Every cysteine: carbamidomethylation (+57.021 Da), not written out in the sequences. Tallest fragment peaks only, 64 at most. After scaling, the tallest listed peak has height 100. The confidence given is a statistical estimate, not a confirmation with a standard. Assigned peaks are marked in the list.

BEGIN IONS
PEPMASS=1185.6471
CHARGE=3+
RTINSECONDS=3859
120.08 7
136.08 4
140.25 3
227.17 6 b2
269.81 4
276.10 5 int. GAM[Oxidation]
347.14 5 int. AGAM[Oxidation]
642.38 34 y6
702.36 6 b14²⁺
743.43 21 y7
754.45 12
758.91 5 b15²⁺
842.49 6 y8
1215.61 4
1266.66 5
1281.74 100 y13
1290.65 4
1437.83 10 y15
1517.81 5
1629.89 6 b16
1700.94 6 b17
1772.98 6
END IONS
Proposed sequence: LLLADENGHVGGLNLLAAGAM[Oxidation]AGVPAASLVTPADVIK
Match probability: 90%
Runners-up: -
PTMs: oxidation on M21
Elemental formula: C157H264N42O49S
Theoretical neutral mass: 3553.9178 Da
Precursor mass error: +0.5 ppm
Explained intensity: 80%
Cleavages seen: 10 of 36
Protein's organism: Homo sapiens
Observed mass: 3553.919 Da

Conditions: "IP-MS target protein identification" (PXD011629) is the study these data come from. The sample: material: SDS-PAGE gel band of immunoprecipitate; treatment: immunoprecipitation with monoclonal antibody; extract: antibody pull-down, in-gel digest. Digestion: trypsin. Fragmentation by HCD.